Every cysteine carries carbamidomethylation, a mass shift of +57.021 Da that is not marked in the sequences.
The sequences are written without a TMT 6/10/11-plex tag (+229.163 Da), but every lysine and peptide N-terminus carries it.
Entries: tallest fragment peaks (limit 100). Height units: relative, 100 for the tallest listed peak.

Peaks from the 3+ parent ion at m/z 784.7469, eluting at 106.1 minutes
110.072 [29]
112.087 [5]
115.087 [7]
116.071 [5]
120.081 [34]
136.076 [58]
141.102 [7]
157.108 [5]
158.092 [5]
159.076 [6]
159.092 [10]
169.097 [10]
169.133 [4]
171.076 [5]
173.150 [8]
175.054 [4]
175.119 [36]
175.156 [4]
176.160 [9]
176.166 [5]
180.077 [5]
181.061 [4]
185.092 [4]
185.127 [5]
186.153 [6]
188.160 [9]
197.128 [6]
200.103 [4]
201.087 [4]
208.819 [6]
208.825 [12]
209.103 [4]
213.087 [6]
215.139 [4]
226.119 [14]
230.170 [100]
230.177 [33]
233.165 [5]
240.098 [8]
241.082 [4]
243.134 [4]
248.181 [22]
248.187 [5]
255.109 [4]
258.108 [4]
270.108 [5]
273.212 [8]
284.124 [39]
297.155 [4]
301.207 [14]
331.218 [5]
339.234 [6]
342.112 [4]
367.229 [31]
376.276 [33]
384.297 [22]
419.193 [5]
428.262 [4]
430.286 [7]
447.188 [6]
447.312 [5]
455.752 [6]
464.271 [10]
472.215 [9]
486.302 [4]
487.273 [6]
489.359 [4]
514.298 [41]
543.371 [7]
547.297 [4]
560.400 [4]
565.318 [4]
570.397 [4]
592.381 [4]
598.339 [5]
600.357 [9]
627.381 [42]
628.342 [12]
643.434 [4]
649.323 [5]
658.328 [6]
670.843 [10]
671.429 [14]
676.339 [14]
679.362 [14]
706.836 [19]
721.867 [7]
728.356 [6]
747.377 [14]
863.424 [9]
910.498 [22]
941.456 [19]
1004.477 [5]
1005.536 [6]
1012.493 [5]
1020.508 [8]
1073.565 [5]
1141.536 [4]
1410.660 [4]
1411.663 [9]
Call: HFIPADYLESTEEFIRR [fairly high, 90%]
Error: +3.2 ppm
Intensity explained: 45%
Backbone bonds with an ion: 7 of 16
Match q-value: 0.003
Measured neutral mass: 2351.219 Da
Peak identities: 175.119 -> y1 | 331.218 -> y2 | 721.867 -> y11++ | 863.424 -> y14++ | 367.229 -> b1 | 514.298 -> b2 | 627.381 -> b3 | 910.498 -> b6 | 455.752 -> b6++ | 1073.565 -> b7 | 157.108 -> y1-H2O | 158.092 -> y1-NH3 | 1020.508 -> y8-NH3 | 339.234 -> a1 | 486.302 -> a2 | 284.124 -> internal PAD | 447.188 -> internal PADY | 110.072 -> imm H | 112.087 -> imm R-NH3 | 120.081 -> imm F | 136.076 -> imm Y | 230.170 -> intact tag

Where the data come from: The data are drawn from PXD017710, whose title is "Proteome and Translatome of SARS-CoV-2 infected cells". Sample organism: Homo sapiens. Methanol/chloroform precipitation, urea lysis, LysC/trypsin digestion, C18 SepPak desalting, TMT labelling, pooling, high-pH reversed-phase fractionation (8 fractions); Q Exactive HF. Recorded for this sample: run type: fraction series; material: cells; fraction: 4. Enzymatic digestion was performed using trypsin. Fragmentation was carried out by HCD, with Q Exactive HF as the instrument.